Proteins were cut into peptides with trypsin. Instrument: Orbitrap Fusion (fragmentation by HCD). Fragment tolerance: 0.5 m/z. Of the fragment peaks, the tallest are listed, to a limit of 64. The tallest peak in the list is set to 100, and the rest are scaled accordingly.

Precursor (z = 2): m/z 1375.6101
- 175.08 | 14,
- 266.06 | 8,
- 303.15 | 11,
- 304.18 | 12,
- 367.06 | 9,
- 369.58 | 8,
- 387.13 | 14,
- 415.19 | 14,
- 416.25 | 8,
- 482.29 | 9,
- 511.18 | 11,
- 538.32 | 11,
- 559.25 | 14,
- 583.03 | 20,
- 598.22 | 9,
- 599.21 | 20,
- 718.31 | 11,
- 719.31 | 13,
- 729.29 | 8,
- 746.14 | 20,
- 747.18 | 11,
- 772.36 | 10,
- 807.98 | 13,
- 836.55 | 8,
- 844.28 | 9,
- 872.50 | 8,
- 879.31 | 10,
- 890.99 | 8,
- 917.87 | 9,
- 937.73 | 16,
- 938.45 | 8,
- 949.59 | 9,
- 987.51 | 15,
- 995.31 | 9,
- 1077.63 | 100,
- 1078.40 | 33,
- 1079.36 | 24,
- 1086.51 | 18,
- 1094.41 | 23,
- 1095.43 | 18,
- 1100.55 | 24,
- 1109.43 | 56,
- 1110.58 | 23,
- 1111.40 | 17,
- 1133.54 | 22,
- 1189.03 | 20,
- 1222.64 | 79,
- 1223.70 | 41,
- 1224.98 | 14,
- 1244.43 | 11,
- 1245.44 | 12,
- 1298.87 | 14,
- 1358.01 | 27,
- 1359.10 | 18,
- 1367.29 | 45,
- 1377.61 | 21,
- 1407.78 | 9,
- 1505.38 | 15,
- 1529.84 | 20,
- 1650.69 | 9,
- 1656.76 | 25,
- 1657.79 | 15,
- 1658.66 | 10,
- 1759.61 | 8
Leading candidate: HQSDDYPHNPNTEDLSQFSYTVR [0.90]
Calculated mass: 2749.2005 Da; Explained intensity: 19%; Bonds covered: 8 of 22; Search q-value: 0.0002; Order not fixed by the main ion series: H1-Q2, S3-Y6, P7-N9, P10-D14, S16-Q17, F18-S19, Y20-V22
Peak annotations:
- 175.08 | 14 (y1+),
- 266.06 | 8 (b2+),
- 303.15 | 11 (n/a),
- 304.18 | 12 (n/a),
- 367.06 | 9 (n/a),
- 369.58 | 8 (n/a),
- 387.13 | 14 (n/a),
- 415.19 | 14 (n/a),
- 416.25 | 8 (n/a),
- 482.29 | 9 (n/a),
- 511.18 | 11 (n/a),
- 538.32 | 11 (y4+),
- 559.25 | 14 (n/a),
- 583.03 | 20 (n/a),
- 598.22 | 9 (n/a),
- 599.21 | 20 (n/a),
- 718.31 | 11 (a6+),
- 719.31 | 13 (n/a),
- 729.29 | 8 (b6-NH3+),
- 746.14 | 20 (b6+),
- 747.18 | 11 (b6+ 13C),
- 772.36 | 10 (y6+),
- 807.98 | 13 (n/a),
- 836.55 | 8 (n/a),
- 844.28 | 9 (n/a),
- 872.50 | 8 (n/a),
- 879.31 | 10 (n/a),
- 890.99 | 8 (n/a),
- 917.87 | 9 (n/a),
- 937.73 | 16 (n/a),
- 938.45 | 8 (n/a),
- 949.59 | 9 (n/a),
- 987.51 | 15 (y8+),
- 995.31 | 9 (n/a),
- 1077.63 | 100 (n/a),
- 1078.40 | 33 (n/a),
- 1079.36 | 24 (n/a),
- 1086.51 | 18 (n/a),
- 1094.41 | 23 (b9+),
- 1095.43 | 18 (b9+ 13C),
- 1100.55 | 24 (y9+),
- 1109.43 | 56 (n/a),
- 1110.58 | 23 (n/a),
- 1111.40 | 17 (n/a),
- 1133.54 | 22 (n/a),
- 1189.03 | 20 (n/a),
- 1222.64 | 79 (n/a),
- 1223.70 | 41 (n/a),
- 1224.98 | 14 (n/a),
- 1244.43 | 11 (n/a),
- 1245.44 | 12 (n/a),
- 1298.87 | 14 (n/a),
- 1358.01 | 27 (n/a),
- 1359.10 | 18 (n/a),
- 1367.29 | 45 (n/a),
- 1377.61 | 21 (n/a),
- 1407.78 | 9 (n/a),
- 1505.38 | 15 (n/a),
- 1529.84 | 20 (n/a),
- 1650.69 | 9 (b14+),
- 1656.76 | 25 (y14+),
- 1657.79 | 15 (y14+ 13C),
- 1658.66 | 10 (n/a),
- 1759.61 | 8 (n/a)